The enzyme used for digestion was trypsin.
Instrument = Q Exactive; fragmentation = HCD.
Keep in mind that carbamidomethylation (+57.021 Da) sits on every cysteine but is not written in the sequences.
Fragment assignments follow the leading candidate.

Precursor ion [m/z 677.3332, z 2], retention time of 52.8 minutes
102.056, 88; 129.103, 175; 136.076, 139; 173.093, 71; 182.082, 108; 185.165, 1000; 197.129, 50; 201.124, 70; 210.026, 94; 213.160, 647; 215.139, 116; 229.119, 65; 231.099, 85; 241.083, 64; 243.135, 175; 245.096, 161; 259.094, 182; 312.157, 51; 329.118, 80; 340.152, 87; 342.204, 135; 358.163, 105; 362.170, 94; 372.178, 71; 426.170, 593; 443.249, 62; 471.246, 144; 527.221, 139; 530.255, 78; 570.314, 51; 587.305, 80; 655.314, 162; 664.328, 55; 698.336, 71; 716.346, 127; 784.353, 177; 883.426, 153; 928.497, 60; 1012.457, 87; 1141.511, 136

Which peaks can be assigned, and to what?
- 102.056: immonium E
- 136.076: immonium Y
- 182.082: y1
- 185.165: a2
- 201.124: int. EV-28
- 213.160: b2
- 215.139: int. LE-28
- 229.119: int. EV
- 231.099: int. EE-28
- 241.083: int. EE-18
- 243.135: int. LE
- 245.096: int. PM[+15.9949]
- 259.094: int. EE
- 329.118: y2
- 340.152: int. EEV-18
- 342.204: b3
- 358.163: int. EEV
- 362.170: y3-64
- 372.178: int. LEE
- 426.170: y3
- 443.249: a4
- 471.246: b4
- 527.221: y4
- 570.314: b5
- 655.314: y5
- 784.353: y6
- 883.426: y7
- 928.497: b8
- 1012.457: y8
- 1141.511: y9

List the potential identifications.
#1 VLEEVEKTPM[+15.9949]Y 99%

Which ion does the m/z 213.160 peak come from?
Assignment for m/z 213.160: b2, i.e. the first 2 residues (VL), charge 1+.